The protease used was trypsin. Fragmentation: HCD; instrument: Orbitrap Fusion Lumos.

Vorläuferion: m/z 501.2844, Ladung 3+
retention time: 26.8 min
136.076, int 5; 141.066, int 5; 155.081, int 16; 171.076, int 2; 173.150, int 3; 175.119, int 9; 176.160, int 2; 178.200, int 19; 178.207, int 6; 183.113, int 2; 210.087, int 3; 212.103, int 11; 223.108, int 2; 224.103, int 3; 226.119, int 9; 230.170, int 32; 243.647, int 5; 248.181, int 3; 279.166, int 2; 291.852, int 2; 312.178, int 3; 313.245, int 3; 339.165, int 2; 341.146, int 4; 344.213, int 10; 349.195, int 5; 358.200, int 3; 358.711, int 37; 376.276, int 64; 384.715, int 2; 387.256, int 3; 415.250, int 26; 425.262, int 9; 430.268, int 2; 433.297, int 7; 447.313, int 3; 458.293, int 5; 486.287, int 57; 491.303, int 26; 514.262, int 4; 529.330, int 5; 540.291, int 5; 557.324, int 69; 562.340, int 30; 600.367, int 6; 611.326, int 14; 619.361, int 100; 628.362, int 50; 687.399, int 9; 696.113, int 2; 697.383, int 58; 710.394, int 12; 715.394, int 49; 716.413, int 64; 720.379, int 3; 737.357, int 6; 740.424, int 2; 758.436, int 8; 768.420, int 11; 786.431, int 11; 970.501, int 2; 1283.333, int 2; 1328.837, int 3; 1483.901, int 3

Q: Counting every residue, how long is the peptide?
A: 12 residues in total.

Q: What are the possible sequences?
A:
1. (+229.16)-NAAAASAPGADK(+229.16), 99%

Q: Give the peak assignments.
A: 376.276 (y_1) | 491.303 (y_2) | 562.340 (y_3) | 619.361 (y_4) | 716.413 (y_5) | 358.711 (y_5^2) | 344.213 (b_1) | 415.250 (b_2) | 486.287 (b_3) | 557.324 (b_4) | 628.362 (b_5) | 715.394 (b_6) | 786.431 (b_7) | 697.383 (b_6-H2O) | 768.420 (b_7-H2O) | 387.256 (a_2) | 458.293 (a_3) | 529.330 (a_4) | 600.367 (a_5) | 687.399 (a_6) | 758.436 (a_7) | 155.081 (internal PG) | 226.119 (internal APG) | 341.146 (internal PGAD) | 230.170 (whole tag)

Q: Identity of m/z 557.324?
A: The ion at m/z 557.324 is b_4, corresponding to the first 4 residues (NAAA), charge 1+.